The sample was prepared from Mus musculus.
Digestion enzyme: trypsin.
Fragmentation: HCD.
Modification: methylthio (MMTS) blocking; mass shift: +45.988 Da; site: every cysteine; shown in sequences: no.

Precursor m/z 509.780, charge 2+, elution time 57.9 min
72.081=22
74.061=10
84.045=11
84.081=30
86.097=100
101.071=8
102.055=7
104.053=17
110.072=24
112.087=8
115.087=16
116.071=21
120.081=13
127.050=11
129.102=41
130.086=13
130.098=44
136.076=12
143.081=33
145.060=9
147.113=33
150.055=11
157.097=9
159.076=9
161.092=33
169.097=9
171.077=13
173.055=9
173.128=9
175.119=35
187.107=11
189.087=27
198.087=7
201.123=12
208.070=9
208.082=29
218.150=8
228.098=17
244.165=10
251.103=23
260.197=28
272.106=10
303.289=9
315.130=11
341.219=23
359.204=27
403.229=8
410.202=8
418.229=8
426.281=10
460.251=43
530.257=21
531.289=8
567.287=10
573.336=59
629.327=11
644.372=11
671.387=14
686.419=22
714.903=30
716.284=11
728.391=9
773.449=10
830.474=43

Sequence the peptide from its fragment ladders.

For the precursor at m/z 509.780 in charge state 2+, the neutral mass is 1017.545 Da.

Take water plus a proton (19.018) as the start and read the y series from the C-terminus:
y1 175.119: +156.101 = R
y3 359.204: +184.085 = a gap (could be P + S, in either order)
y4 460.251: +101.047 = T
y5 573.336: +113.085 = L/I
y6 686.419: +113.083 = L/I
y7 773.449: +87.030 = S
y8 830.474: +57.025 = G
MH+ minus the last y ion: 188.08 = a gap (could be G + M, or S + T, in either order)

Reading, N- to C-terminus: <188.08>GSLLT<184.085>R (unresolved stretches are given as masses). L stands for leucine or isoleucine, which have the same mass.

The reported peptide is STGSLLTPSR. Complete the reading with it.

188.08: ST, 188.080 by calculation
184.085: PS, 184.085 by calculation
Total: 1017.545 Da calculated, 1017.545 Da from the precursor.

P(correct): 0.99
Explained peaks:
m/z 86.097: immonium L/I
m/z 573.336: y5
m/z 460.251: y4
m/z 830.474: y8
m/z 175.119: y1
m/z 161.092: a2
m/z 189.087: b2
m/z 359.204: y3
m/z 686.419: y6
m/z 228.098: b3-H2O
m/z 171.077: b2-H2O
m/z 315.130: b4-H2O
m/z 773.449: y7
m/z 74.061: immonium T
m/z 112.087: immonium R-NH3